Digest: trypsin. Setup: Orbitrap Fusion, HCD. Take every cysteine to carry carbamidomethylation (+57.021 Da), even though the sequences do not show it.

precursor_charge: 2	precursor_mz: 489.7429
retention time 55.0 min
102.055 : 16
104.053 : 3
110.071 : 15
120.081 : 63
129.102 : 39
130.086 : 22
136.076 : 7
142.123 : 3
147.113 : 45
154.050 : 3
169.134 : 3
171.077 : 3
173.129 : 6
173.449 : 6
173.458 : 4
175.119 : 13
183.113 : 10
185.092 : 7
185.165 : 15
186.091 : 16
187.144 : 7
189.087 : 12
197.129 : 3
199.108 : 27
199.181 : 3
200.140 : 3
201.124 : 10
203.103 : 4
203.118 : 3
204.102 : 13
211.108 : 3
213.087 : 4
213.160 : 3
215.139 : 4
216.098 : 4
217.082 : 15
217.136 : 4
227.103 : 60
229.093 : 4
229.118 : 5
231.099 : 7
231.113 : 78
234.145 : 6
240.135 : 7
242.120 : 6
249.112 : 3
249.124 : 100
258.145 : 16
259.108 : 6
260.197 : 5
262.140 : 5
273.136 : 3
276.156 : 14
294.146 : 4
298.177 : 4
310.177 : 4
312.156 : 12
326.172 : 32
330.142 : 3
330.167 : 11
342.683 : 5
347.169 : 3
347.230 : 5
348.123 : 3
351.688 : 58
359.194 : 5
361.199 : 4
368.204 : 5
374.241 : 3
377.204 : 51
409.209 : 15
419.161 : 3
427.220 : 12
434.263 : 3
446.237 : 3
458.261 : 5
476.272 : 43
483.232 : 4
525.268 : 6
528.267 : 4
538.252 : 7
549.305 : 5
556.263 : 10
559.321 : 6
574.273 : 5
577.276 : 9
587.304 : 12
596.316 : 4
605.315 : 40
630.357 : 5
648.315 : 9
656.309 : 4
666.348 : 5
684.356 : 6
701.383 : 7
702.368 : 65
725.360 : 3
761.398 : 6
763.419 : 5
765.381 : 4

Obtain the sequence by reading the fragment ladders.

The precursor sits at m/z 489.7429 with charge 2+, so the neutral mass is 977.471 Da.

In the y series, reading runs from the C-terminus and begins at water plus a proton (19.018):
y1 147.113: +128.095 = K
y2 276.156: +129.043 = E
y3 377.204: +101.048 = T
y4 476.272: +99.068 = V
y5 605.315: +129.043 = E
y6 702.368: +97.053 = P
From the final y ion to the whole peptide (MH+): 276.11 = a gap consistent with E + F

Together the steps give [276.11 Da]PEVTEK, with each open stretch written as its mass.

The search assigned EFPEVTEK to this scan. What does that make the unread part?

The gap of 276.11 is EF, calculated 276.111.
Whole peptide: calculated 977.471 Da, measured 977.471.

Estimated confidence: 0.99
Fragment ions: 102.055 (a(1)), 120.081 (F immonium), 129.102 (y(1)-H2O), 130.086 (y(1)-NH3), 147.113 (y(1)), 173.129 (VT-CO internal), 183.113 (VT-H2O internal), 199.108 (PE-CO internal), 201.124 (VT internal), 203.103 (TE-CO internal), 211.108 (EV-H2O internal), 227.103 (PE internal), 229.118 (EV internal), 231.099 (TE internal), 249.124 (a(2)), 258.145 (y(2)-H2O), 259.108 (b(2)-H2O), 276.156 (y(2)), 312.156 (EVT-H2O internal), 326.172 (PEV internal), 330.167 (EVT internal), 342.683 (y(6)-H2O 2+), 351.688 (y(6) 2+), 359.194 (y(3)-H2O), 377.204 (y(3)), 427.220 (PEVT internal), 458.261 (y(4)-H2O), 476.272 (y(4)), 556.263 (PEVTE internal), 587.304 (y(5)-H2O), 605.315 (y(5)), 684.356 (y(6)-H2O), 702.368 (y(6))
Looks chimeric with: DPNRVEEAANNLK (3+), giving 213.087 (b(2)), 260.197 (y(2)), 374.241 (y(3)), 483.232 (b(4)), 559.321 (y(5)), 630.357 (y(6))